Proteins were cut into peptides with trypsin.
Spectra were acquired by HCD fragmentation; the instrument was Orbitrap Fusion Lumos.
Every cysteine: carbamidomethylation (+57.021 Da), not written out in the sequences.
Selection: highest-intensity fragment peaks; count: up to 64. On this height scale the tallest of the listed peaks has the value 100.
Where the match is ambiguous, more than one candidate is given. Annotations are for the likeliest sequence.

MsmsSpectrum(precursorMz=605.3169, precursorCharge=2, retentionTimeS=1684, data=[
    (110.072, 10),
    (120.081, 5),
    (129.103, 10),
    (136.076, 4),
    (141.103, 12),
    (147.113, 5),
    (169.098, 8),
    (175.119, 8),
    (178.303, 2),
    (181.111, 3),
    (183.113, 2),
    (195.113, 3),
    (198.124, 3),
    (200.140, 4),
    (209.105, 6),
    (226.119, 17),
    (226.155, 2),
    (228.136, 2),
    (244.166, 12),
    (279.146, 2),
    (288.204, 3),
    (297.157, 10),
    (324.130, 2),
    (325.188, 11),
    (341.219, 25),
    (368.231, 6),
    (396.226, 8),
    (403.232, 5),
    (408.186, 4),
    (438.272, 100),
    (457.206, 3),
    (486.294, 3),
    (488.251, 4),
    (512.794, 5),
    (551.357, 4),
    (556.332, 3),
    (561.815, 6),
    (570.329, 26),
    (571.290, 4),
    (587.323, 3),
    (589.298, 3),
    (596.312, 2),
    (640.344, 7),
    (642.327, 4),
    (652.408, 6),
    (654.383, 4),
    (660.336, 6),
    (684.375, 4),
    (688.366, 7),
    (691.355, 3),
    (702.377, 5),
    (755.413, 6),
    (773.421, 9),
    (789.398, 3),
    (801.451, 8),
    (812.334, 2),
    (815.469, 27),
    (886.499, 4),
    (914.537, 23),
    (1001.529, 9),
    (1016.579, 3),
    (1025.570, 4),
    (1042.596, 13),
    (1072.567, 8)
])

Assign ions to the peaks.
175.119: y1 +R
403.232: y3 +LD
589.298: y5 +AD
660.336: y6 +A
773.421: y7 +L
886.499: y8 +L
1001.529: y9 +D
1072.567: y10 +A
209.105: b2 +HA
324.130: b3 +D
571.290: y5-18
642.327: y6-18
755.413: y7-18
789.398: b8-18
181.111: a2
596.312: parent-18^2
110.072: H immonium

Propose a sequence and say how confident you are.
  HADLLAADLDR, probability 99%
Further peaks fit a co-eluting peptide: APQVYTIPPPK/2 at m/z 605.85, with y1 147.113, b2 169.098, y2 244.166, b3 297.157, y3 341.219, b4 396.226, y4 438.272, y5 551.357, y6 652.408, y7 815.469, y8 914.537, y9 1042.596